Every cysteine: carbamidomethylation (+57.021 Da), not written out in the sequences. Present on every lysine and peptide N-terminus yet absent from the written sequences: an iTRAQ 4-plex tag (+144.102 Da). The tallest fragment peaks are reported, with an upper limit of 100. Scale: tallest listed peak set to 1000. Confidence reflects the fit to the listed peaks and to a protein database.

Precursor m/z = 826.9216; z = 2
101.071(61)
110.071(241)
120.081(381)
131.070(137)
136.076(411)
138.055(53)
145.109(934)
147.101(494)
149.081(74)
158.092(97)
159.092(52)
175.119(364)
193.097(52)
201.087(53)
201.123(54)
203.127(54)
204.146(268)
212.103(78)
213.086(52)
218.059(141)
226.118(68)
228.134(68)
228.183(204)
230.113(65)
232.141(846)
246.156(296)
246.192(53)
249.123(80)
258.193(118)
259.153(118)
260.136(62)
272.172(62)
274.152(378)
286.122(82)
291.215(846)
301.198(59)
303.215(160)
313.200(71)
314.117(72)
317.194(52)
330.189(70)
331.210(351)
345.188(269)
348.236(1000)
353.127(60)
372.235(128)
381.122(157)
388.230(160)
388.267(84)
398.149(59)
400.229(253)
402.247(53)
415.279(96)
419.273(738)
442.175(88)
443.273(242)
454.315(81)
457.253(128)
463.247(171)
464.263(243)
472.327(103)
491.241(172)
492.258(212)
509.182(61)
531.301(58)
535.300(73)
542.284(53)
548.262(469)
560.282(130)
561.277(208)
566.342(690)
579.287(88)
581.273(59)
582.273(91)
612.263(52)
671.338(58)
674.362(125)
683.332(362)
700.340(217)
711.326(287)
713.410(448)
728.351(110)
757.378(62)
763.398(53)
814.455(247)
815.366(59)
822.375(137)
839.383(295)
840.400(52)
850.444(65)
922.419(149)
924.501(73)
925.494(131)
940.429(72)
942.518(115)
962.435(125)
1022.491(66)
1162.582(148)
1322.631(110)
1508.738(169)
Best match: SVCGYQTFFAGK
Confidence: 0.99
PTMs: only the fixed ones; Elemental formula: C70[13C]6H113N17[15N]2O20S; Monoisotopic mass: 1651.8272 Da; Error: +0.9 ppm; Intensity explained: 57%; Bond coverage: 11 of 11; Protein match: N-acetylglucosamine-6-sulfatase (Gns, Q8BFR4); Protein positions: 130-141; Protein's organism: Mus musculus; Residues the ladder does not order: none
Peak identities: {"Imm-Q": 101.071, "Imm-F": 120.081, "Imm-Y": 136.076, "whole tag": 145.109, "a1": 204.146, "internal QT-H2O": 212.103, "internal CG": 218.059, "internal QT": 230.113, "b1": 232.141, "internal TF": 249.123, "y1": 291.215, "a2": 303.215, "b2-H2O": 313.200, "b2": 331.210, "y2": 348.236, "internal CGY": 381.122, "y3-NH3": 402.247, "y3": 419.273, "a3": 463.247, "b3": 491.241, "internal CGYQ": 509.182, "b4": 548.262, "y4": 566.342, "a5": 683.332, "b5": 711.326, "y5": 713.410, "y6": 814.455, "b6": 839.383, "b7-H2O": 922.419, "y7-H2O": 924.501, "y7-NH3": 925.494, "b7": 940.429, "y7": 942.518, "y10": 1322.631}

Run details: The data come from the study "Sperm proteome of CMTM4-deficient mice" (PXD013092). The sample material stems from Mus musculus. Recorded for this sample: material: sperm; itraq mix: Cmtm4 knockout and wild type. Enzymatic digestion was performed using trypsin. The instrument was Q Exactive.